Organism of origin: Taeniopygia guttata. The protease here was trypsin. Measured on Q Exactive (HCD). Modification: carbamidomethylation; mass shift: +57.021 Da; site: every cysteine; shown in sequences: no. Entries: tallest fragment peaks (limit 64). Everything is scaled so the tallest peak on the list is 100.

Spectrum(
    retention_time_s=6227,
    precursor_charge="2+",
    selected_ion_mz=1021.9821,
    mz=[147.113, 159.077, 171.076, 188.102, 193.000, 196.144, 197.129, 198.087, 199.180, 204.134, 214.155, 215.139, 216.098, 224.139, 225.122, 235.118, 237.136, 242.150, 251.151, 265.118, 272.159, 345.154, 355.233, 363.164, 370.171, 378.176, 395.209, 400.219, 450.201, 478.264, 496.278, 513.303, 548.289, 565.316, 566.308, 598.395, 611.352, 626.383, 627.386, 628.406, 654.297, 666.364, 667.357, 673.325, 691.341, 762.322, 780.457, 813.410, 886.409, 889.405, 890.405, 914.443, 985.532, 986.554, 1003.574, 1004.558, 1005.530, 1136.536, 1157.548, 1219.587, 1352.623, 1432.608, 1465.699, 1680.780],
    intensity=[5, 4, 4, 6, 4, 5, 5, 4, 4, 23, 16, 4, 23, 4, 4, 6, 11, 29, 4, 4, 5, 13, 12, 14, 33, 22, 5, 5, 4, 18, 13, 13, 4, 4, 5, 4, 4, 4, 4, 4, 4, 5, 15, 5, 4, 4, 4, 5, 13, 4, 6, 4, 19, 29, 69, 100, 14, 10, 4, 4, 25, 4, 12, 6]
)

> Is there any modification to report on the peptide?
No modifications to list.

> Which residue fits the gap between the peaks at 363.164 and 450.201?
For a gap of 87.037, the match is serine (S), with residue mass 87.032.

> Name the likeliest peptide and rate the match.
NTFSQLSELHCDKLHVD 0.99

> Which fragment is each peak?
370.171,y3
611.352,y5
886.409,y7
1136.536,y9
1352.623,y11
1465.699,y12
1680.780,y14
914.443,y15 2+
216.098,b2
363.164,b3
450.201,b4
691.341,b6
1157.548,b10
1432.608,b12
198.087,b2-H2O
345.154,b3-H2O
673.325,b6-H2O
889.405,b8-H2O
890.405,b8-NH3
188.102,a2

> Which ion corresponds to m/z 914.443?
The ion y15 2+ gives the peak at m/z 914.443; it corresponds to the last 15 residues (FSQLSELHCDKLHVD), charge 2+.